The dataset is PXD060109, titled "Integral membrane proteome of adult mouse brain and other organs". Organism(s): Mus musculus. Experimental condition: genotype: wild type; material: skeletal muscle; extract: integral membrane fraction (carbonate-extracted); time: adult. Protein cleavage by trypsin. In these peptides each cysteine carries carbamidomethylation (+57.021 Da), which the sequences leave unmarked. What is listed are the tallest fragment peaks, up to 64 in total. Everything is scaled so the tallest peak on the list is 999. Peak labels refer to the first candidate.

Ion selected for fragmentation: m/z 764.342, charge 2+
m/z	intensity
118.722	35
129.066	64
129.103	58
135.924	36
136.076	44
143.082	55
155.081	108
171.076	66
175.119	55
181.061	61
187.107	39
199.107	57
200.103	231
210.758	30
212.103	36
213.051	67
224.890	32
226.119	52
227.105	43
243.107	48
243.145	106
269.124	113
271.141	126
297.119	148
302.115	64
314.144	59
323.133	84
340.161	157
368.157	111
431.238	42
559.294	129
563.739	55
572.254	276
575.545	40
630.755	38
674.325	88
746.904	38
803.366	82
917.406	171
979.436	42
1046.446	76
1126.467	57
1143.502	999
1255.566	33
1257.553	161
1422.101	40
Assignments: 129.066 b2, 143.082 internal AA, 175.119 y1, 199.107 internal PE-CO, 200.103 b3, 212.103 internal NP, 227.105 internal PE, 243.145 a4, 271.141 b4, 368.157 b5-NH3, 431.238 y3, 559.294 y4, 563.739 y9-NH3²⁺, 572.254 y9²⁺, 674.325 y5, 803.366 y6, 917.406 y7, 1046.446 y8, 1126.467 y9-NH3, 1143.502 y9, 1257.553 y10
Top hit: GAAANPENEDQQQR - 99%
Modified residues: none; Formula: C59H94N22O26; Theoretical neutral mass: 1526.6710 Da; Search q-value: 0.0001; Protein match: Talin-2 (Tln2, Q71LX4); Species: Mus musculus; Neutral mass: 1526.669 Da